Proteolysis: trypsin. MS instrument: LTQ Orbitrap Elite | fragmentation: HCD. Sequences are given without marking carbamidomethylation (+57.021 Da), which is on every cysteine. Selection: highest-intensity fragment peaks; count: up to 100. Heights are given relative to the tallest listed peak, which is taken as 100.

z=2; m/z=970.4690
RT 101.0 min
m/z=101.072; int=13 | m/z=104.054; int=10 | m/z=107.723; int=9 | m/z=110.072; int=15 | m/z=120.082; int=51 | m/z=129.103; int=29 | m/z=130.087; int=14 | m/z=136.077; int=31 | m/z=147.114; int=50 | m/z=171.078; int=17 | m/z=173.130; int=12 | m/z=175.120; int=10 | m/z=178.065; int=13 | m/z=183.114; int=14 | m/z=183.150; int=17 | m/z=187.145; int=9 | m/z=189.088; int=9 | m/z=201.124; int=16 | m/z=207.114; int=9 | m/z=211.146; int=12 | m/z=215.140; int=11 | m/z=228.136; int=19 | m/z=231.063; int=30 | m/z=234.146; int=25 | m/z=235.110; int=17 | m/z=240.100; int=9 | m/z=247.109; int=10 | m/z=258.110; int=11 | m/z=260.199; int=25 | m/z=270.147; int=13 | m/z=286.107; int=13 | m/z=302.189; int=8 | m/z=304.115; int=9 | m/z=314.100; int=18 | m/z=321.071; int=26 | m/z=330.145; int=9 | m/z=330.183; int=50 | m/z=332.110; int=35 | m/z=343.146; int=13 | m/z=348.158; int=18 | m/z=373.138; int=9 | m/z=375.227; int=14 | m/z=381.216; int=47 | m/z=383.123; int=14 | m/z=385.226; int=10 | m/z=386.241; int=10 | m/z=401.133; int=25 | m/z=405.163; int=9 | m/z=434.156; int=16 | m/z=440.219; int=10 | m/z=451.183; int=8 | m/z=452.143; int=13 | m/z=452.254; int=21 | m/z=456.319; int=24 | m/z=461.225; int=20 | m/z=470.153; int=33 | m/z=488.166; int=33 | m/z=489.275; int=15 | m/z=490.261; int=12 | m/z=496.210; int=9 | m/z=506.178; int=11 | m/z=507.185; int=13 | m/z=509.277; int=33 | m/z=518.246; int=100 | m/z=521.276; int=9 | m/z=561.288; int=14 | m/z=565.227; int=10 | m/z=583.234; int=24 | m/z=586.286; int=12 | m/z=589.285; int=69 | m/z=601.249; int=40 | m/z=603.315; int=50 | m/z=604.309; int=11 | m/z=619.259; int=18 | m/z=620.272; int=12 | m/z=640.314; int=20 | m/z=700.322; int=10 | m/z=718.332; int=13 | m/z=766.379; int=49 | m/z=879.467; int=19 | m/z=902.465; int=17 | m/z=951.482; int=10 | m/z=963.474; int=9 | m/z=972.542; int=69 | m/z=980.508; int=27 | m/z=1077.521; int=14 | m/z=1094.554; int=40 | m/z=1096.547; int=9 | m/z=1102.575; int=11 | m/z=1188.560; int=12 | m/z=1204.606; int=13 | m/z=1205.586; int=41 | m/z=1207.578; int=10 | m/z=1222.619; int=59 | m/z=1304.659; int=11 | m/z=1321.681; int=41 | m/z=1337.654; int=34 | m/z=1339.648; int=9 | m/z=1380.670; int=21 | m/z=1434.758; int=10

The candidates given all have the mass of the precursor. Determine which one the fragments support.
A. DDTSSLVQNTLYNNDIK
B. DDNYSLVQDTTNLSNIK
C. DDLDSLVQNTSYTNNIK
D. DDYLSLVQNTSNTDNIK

Candidate A, DDTSSLVQNTLYNNDIK. Matching b and y ions: 17 for A, 3 for B, 4 for C and 4 for D.

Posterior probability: 99%
Peak assignments: {"y10": 1222.619, "y1": 147.114, "y5": 603.315, "y6": 766.379, "y11": 1321.681, "y10-17": 1205.586, "b6-18": 601.249, "y9": 1094.554, "b3": 332.110, "b5-18": 488.166, "immonium Y": 136.077, "b2": 231.063, "y1-18": 129.103, "y8": 980.508, "y2": 260.199, "b4-18": 401.133, "y7": 879.467, "b6": 619.259, "b3-18": 314.100, "y4": 489.275, "y1-17": 130.087, "y3": 375.227, "y9-17": 1077.521, "immonium Q": 101.072, "int. YNND": 507.185, "y10-18": 1204.606, "b7": 718.332, "y5-17": 586.286, "b5": 506.178, "y11-17": 1304.659, "y12": 1434.758, "b7-18": 700.322, "a3": 304.115, "y8-17": 963.474}